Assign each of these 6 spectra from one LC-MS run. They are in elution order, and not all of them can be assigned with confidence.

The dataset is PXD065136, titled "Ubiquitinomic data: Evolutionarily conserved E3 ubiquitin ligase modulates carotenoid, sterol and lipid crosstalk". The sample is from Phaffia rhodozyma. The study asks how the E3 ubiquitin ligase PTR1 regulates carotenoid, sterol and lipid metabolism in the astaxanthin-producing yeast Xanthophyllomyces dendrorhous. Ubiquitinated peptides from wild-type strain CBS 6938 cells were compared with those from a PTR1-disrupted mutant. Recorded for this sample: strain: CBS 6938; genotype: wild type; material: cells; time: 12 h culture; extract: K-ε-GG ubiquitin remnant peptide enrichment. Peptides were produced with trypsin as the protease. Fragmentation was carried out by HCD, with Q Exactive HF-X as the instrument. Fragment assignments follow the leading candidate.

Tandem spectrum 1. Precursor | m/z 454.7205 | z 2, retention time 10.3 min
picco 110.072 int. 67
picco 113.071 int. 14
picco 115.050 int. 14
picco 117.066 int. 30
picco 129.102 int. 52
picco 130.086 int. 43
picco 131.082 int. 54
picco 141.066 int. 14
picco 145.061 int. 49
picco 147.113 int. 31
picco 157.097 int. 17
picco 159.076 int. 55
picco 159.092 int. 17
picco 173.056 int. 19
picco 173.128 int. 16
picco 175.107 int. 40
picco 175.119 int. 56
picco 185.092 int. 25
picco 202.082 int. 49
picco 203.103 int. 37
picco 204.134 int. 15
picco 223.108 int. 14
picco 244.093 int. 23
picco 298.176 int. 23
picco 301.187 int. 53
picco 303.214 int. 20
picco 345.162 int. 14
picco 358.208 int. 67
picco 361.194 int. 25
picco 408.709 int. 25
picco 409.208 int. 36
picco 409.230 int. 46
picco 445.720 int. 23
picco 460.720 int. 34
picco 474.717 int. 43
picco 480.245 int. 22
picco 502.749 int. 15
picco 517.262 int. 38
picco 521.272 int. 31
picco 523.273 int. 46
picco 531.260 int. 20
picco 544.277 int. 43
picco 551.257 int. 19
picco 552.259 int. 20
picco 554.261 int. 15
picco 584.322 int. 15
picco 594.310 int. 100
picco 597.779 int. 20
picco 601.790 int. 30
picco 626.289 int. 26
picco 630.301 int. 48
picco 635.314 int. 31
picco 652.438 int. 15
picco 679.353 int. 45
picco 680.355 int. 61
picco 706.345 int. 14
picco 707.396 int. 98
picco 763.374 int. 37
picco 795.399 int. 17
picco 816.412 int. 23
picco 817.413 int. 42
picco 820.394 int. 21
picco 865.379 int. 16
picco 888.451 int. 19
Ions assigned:
* 147.113 = y1 +K
* 204.134 = y2 +G
* 301.187 = y3 +P
* 358.208 = y4 +G
* 521.272 = y5 +Y
* 635.314 = y6 +N
* 706.345 = y7 +A
* 763.374 = y8 +G
* 820.394 = y9 +G
* 145.061 = b2 +SG
* 202.082 = b3 +G
* 129.102 = y1-H2O
* 130.086 = y1-NH3
* 345.162 = y7-NH3 2+
* 117.066 = a2
Leading candidate: SGGANYGPGK isolated at M+1
Reliability: 99%
Lower-ranked matches: none found

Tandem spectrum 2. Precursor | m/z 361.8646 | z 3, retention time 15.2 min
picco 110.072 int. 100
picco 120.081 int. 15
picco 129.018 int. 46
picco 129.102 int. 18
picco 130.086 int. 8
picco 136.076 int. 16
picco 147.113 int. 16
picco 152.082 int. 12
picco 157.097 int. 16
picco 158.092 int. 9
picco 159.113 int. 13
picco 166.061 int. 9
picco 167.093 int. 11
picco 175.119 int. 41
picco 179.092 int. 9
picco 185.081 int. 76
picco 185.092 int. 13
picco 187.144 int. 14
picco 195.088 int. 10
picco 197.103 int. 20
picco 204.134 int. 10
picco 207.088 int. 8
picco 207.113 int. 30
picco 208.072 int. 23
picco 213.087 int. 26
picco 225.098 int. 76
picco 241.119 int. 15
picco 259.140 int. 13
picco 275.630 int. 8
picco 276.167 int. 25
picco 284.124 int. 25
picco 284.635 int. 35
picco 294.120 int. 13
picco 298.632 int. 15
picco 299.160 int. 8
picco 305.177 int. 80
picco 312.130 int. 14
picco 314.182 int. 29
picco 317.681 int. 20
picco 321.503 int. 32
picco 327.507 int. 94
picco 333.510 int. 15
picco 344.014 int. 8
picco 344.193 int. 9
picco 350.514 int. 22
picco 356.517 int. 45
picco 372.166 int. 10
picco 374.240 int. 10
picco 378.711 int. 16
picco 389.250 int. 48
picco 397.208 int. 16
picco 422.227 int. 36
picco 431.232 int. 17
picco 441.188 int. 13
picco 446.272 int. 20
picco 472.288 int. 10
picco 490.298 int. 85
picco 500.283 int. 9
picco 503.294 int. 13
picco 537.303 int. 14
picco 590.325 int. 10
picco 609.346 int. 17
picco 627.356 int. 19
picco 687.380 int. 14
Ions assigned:
* 147.113 = y1 +K
* 204.134 = y2 +G
* 446.272 = y3 +K(+114.04)
* 503.294 = y4 +G
* 590.325 = y5 +S
* 687.380 = y6 +P
* 344.193 = y6 2+
* 397.208 = b4
* 129.102 = y1-H2O
* 130.086 = y1-NH3
Leading candidate: LPDAPSGK(+114.04)GK
Reliability: 90%
Lower-ranked matches: none found

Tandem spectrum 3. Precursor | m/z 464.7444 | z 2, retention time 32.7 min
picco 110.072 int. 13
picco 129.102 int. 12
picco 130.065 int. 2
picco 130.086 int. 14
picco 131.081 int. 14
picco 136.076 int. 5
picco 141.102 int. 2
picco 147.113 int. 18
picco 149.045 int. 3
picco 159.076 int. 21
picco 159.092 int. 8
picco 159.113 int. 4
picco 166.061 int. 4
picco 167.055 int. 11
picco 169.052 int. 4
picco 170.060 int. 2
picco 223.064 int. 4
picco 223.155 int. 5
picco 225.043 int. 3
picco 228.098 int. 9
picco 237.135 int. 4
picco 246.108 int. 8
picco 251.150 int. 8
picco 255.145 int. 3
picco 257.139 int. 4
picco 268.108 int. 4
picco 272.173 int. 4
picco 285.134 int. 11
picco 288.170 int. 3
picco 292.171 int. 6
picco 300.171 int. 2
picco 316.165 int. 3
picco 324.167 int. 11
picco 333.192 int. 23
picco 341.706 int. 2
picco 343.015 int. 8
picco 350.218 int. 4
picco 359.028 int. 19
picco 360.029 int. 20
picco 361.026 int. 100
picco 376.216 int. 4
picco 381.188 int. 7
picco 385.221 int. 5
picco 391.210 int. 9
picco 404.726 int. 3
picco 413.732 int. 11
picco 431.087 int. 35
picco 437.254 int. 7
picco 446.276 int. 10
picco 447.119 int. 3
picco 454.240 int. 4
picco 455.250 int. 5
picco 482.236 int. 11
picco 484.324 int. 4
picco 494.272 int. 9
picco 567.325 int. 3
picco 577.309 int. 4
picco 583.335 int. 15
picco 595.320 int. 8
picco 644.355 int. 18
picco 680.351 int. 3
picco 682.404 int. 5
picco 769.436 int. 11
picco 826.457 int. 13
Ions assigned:
* 272.173 = y2 +PR
* 484.324 = y4 +IV
* 644.355 = y5 +C(+57.02)
* 391.210 = y6 2+ +H
* 285.134 = b2 +FH
* 255.145 = y2-NH3
* 257.139 = a2
* 110.072 = immonium H
Leading candidate: FHC(+57.02)IVPR
Reliability: 75%
Lower-ranked matches: none found

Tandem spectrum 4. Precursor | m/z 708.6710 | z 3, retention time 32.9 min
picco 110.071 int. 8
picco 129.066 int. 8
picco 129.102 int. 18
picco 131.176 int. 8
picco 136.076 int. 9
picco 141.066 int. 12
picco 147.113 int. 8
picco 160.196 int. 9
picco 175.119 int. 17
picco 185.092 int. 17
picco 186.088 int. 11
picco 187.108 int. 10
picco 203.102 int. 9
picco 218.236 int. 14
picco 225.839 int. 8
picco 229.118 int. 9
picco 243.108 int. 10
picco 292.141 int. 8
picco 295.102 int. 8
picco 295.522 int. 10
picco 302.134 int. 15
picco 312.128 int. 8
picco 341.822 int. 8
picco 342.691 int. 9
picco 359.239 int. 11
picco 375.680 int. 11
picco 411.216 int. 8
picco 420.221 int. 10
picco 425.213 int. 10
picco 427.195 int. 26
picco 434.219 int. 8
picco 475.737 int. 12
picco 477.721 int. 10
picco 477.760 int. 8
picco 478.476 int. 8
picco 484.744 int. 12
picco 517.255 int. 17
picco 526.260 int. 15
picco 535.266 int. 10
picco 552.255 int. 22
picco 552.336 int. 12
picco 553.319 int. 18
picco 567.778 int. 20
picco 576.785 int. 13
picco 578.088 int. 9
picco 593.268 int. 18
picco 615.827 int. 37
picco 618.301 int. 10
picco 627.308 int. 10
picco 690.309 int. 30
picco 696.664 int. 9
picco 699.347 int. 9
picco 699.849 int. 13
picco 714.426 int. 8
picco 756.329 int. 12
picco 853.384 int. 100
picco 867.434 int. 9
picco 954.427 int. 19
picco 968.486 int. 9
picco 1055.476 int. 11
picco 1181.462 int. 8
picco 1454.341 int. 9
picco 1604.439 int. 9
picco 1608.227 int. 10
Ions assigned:
* 302.134 = y3 +PAD
* 593.268 = y6 +GPH
* 756.329 = y7 +Y
* 853.384 = y8 +P
* 427.195 = y8 2+
* 954.427 = y9 +T
* 477.721 = y9 2+
* 1055.476 = y10 +T
* 867.434 = b9
* 434.219 = b9 2+
* 968.486 = b10 +T
* 484.744 = b10 2+
* 535.266 = b11 2+ +T
* 375.680 = b8-H2O 2+
* 425.213 = b9-H2O 2+
* 475.737 = b10-H2O 2+
* 526.260 = b11-H2O 2+
* 576.785 = b12-H2O 2+
* 627.308 = b13-H2O 2+
* 129.066 = int AG
* 185.092 = int TT-H2O
* 187.108 = int SV
* 203.102 = int TT
* 292.141 = int GPH
* 552.255 = int PYGPH
* 110.071 = immonium H
* 136.076 = immonium Y
Leading candidate: KDATHAGSVTTTTPYGPHPAD
Reliability: 90%
Lower-ranked matches: none found

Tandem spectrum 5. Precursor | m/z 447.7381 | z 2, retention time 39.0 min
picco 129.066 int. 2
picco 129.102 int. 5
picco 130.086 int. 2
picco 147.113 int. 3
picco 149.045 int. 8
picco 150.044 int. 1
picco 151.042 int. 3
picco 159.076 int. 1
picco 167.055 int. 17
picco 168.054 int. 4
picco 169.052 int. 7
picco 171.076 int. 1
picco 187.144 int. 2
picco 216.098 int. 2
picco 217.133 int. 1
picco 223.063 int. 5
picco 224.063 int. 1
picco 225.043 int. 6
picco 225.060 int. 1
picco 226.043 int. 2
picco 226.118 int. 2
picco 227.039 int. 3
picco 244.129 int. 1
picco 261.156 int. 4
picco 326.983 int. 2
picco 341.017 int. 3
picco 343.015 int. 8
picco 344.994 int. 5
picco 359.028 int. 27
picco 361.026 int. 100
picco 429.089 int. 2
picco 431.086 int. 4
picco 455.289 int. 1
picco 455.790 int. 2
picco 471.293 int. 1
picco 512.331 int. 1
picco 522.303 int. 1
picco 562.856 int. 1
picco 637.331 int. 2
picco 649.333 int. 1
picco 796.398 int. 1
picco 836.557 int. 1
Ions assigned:
* 522.303 = y4
* 637.331 = y5 +D
* 159.076 = b2 +TG
Leading candidate: TGVDLYAR
Reliability: 65%
Lower-ranked matches: none found

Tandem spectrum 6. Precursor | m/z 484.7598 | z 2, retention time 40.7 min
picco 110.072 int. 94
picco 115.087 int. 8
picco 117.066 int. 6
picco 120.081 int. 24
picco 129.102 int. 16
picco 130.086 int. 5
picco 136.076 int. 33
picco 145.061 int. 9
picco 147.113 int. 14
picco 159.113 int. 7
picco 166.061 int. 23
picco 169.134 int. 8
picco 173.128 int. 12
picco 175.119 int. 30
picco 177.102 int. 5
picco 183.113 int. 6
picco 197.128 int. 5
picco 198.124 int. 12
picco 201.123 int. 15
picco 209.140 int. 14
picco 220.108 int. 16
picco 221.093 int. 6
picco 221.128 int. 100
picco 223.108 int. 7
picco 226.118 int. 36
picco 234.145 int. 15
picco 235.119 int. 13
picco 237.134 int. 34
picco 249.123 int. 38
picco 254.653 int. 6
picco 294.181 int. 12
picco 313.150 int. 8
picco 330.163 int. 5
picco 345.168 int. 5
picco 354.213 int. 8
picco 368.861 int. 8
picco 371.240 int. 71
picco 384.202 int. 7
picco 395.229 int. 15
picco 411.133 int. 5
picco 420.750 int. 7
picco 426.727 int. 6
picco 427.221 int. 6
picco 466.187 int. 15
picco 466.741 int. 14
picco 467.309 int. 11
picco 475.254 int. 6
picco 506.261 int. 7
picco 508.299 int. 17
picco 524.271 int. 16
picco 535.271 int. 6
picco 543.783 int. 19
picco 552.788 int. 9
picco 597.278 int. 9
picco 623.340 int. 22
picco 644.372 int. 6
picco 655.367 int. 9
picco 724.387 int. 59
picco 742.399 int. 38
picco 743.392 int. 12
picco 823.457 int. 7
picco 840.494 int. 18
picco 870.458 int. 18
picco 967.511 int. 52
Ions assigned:
* 147.113 = y1 +K
* 294.181 = y2 +F
* 395.229 = y3 +T
* 524.271 = y4 +E
* 623.340 = y5 +V
* 724.387 = y6 +T
* 823.457 = y7 +V
* 145.061 = b2 +GS
* 129.102 = y1-H2O
* 130.086 = y1-NH3
* 506.261 = y4-H2O
* 226.118 = b3-H2O
* 117.066 = a2
* 475.254 = prec-H2O 2+
* 967.511 = prec
* 330.163 = int TVE
* 120.081 = immonium F
Leading candidate: GSVTVETFK isolated at M+1
Reliability: 99%
Lower-ranked matches: none found